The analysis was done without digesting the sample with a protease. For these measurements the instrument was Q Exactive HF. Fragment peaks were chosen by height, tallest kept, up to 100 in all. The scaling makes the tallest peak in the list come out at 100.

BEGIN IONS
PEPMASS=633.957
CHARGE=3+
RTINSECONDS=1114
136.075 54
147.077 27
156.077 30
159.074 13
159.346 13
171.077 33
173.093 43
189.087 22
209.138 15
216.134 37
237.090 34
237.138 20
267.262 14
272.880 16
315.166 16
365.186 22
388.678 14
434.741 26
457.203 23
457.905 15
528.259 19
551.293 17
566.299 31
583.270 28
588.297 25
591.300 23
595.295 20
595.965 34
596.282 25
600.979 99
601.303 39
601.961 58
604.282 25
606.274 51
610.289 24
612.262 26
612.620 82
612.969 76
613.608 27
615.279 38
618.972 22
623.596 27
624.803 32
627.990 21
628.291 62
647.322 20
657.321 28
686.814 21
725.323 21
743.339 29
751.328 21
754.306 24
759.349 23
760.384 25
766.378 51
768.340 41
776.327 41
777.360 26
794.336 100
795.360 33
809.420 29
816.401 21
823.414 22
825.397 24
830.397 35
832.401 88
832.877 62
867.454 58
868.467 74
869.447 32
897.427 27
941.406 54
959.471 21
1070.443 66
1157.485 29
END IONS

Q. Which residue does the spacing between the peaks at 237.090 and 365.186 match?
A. A difference of 128.096 is observed; it matches lysine (K), residue mass 128.095.

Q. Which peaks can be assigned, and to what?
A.
ion	m/z
imm. Y	136.08
y2-CH4SO	173.09
y2	237.09
y3	365.19
y4	528.26
y10^2	604.28
b5	606.27
prec-CH4SO^3	612.62
y5	615.28
prec-NH3^3	628.29
b12^2	686.81
y13-NH3^2	725.32
b13-H2O^2	759.35
b13^2	768.34
b7-H2O	776.33
b7	794.34
y7	830.40
b14^2	832.40
b8	941.41
b9	1070.44
b10	1157.49

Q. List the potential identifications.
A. {"YNRGDSTFESKSYKM(+15.99)A": "99%"}

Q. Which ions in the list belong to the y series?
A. y2, y3, y4, y5, y7 and y10.

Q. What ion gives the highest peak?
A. The peak at m/z 794.336 is the ion b7, which here means the first 7 residues (YNRGDST), charge 1+.

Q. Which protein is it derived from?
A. Fibrinogen alpha chain (FGA, P02671), residues 589 to 604.

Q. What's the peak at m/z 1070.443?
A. The ion b9 gives the peak at m/z 1070.443; it corresponds to the first 9 residues (YNRGDSTFE), charge 1+.